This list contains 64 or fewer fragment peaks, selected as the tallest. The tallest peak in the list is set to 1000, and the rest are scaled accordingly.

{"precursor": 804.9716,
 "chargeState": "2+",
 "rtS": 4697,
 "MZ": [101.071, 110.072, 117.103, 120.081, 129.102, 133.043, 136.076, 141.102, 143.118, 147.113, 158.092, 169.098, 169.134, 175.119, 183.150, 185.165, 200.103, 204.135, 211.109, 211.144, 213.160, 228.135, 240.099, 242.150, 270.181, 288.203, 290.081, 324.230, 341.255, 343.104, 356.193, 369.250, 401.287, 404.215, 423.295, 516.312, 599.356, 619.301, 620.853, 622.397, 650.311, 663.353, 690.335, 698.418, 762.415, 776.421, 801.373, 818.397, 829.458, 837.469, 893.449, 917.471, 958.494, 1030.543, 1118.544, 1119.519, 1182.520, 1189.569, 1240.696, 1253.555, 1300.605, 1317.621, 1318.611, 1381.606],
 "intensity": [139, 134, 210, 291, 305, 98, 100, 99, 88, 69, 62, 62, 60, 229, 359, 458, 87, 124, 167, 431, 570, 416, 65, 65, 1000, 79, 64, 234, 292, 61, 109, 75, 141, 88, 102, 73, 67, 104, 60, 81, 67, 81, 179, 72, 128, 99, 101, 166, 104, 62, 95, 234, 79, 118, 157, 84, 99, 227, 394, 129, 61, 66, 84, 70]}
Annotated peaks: 270.181 b(3); 213.160 b(2); 185.165 a(2); 1240.696 y(11); 129.102 y(1)-H2O; 341.255 a(4); 324.230 internal PII; 917.471 y(8); 690.335 y(6); 818.397 y(7); 101.071 imm Q; 1030.543 y(9); 619.301 y(5); 423.295 internal VPII; 801.373 y(7)-NH3; 404.215 y(3); 622.397 internal PIIVQA; 369.250 b(4); 147.113 y(1); 620.853 y(11)²⁺
Plausible peptides:
  VLGVPIIVQASQAE[+57.0215]K, probability 0.70
  other, probability 0.30
Precursor neutral mass: 1607.929 Da

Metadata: Organisms in this study: Escherichia coli and Homo sapiens. Experimental condition: strain: HEK-293; material: cells; method: Q Exactive, data-dependent HCD, unlabeled. The proteins were cleaved with trypsin. The method of fragmentation was HCD.